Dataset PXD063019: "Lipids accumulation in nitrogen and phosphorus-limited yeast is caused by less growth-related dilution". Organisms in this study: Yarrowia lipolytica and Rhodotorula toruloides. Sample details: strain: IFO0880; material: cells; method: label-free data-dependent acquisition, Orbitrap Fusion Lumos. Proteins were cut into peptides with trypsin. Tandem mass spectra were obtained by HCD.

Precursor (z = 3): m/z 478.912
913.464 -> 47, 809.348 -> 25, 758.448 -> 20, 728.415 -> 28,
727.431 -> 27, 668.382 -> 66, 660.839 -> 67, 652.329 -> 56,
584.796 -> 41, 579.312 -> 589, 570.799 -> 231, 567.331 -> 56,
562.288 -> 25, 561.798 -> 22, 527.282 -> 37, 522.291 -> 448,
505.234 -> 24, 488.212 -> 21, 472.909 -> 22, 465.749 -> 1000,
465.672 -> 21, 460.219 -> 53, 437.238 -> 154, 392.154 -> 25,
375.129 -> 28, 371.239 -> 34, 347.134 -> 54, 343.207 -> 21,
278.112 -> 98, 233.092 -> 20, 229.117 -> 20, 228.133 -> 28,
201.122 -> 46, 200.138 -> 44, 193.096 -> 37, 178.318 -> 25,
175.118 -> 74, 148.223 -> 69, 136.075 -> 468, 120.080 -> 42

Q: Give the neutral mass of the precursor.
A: The neutral mass is 1433.714 Da, from (m/z − 1.00728) × 3.

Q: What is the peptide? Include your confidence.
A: GGYNLGGMTGRPVR
Confidence in the match: very strong, 99%

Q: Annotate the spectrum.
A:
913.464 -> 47 [y_9-NH3+], 809.348 -> 25 [?], 758.448 -> 20 [?], 728.415 -> 28 [?],
727.431 -> 27 [?], 668.382 -> 66 [y_6-NH3+], 660.839 -> 67 [y_12++], 652.329 -> 56 [y_12-NH3++],
584.796 -> 41 [?], 579.312 -> 589 [y_11++], 570.799 -> 231 [y_11-NH3++], 567.331 -> 56 [y_5-NH3+],
562.288 -> 25 [?], 561.798 -> 22 [?], 527.282 -> 37 [?], 522.291 -> 448 [y_10++],
505.234 -> 24 [b_5+], 488.212 -> 21 [b_5-NH3+], 472.909 -> 22 [prec-H2O+++], 465.749 -> 1000 [y_9++],
465.672 -> 21 [?], 460.219 -> 53 [?], 437.238 -> 154 [y_8++], 392.154 -> 25 [b_4+],
375.129 -> 28 [b_4-NH3+], 371.239 -> 34 [y_3+], 347.134 -> 54 [GGMT internal], 343.207 -> 21 [y_6++],
278.112 -> 98 [b_3+], 233.092 -> 20 [?], 229.117 -> 20 [?], 228.133 -> 28 [NL internal],
201.122 -> 46 [?], 200.138 -> 44 [NL-CO internal], 193.096 -> 37 [?], 178.318 -> 25 [?],
175.118 -> 74 [y_1+], 148.223 -> 69 [?], 136.075 -> 468 [imm. Y], 120.080 -> 42 [?]

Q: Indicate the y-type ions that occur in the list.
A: y1, y3, y6, y8, y9, y10, y11 and y12.